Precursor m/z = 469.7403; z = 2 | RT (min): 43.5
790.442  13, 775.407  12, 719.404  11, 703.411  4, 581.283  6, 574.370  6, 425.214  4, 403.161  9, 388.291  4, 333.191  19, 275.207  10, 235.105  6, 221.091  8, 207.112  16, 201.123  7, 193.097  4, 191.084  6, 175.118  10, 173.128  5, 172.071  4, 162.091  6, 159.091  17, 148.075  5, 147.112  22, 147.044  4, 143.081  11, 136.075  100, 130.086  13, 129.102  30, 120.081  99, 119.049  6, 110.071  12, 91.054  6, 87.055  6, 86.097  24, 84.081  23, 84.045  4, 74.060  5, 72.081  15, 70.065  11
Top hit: YGNATVWK (0.99)
Chemical formula: C44H63N11O12
Share of listed intensity explained: 47%
Backbone bonds with an ion: 4 of 7
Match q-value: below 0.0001
Order taken from the database: N3-V6
Labelled peaks:
ion	m/z
y1	147.112
y2	333.191
y7	775.407
b2	221.091
y1-H2O	129.102
y1-NH3	130.086
a2	193.097
V immonium	72.081
T immonium	74.060
K-NH3 immonium	84.081
N immonium	87.055
Y immonium	136.075
W immonium	159.091

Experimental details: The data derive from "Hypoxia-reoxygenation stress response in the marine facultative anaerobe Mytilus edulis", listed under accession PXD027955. Sample species: Mytilus edulis. The sample: material: digestive gland mitochondria; extract: phosphoprotein enrichment; treatment: hypoxia-reoxygenation (10 min anoxia, 15 min reoxygenation). Digestion protease: trypsin. The measurements were made on Q Exactive.